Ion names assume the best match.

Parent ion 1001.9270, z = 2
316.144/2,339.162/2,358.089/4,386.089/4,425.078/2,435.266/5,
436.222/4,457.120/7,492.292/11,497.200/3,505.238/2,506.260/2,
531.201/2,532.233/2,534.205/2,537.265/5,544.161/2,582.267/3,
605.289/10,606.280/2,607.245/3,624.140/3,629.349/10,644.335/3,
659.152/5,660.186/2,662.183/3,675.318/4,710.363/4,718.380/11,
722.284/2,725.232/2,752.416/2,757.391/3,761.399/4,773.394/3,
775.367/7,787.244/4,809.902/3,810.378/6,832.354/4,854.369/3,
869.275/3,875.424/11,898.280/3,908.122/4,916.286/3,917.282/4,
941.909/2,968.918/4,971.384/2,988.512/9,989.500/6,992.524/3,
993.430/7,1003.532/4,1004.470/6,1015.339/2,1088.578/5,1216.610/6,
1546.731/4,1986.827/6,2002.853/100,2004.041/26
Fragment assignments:
358.09 → a2
386.09 → b2
435.27 → y3
457.12 → b3
492.29 → y4
544.16 → b4
629.35 → y5
787.24 → b6
875.42 → y7
898.28 → b7-H2O
916.29 → b7
988.51 → y8
993.43 → parent-NH3^2+
1015.34 → b8
1216.61 → y10
1546.73 → y13
2002.85 → parent
Peptide call: C(+119.00)YASDQEVLDMHGFLR 85% or something unlisted 15%
Molecular formula: C84H127N23O28S3
Error: +0.6 ppm
Share of listed intensity explained: 49%
Protein match: Protein PML (PML, P29590)
Measured neutral mass: 2001.839 Da
Order taken from the database: C1-Y2, D5-Q6, D10-M11, F14-R16

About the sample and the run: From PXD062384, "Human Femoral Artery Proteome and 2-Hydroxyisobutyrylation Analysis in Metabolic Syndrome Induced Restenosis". The sample material stems from Homo sapiens. enzyme=trypsin. Instrument = timsTOF Pro. Peaks come from MaxQuant's processed lists, in which most multiply charged fragments are given as 1+.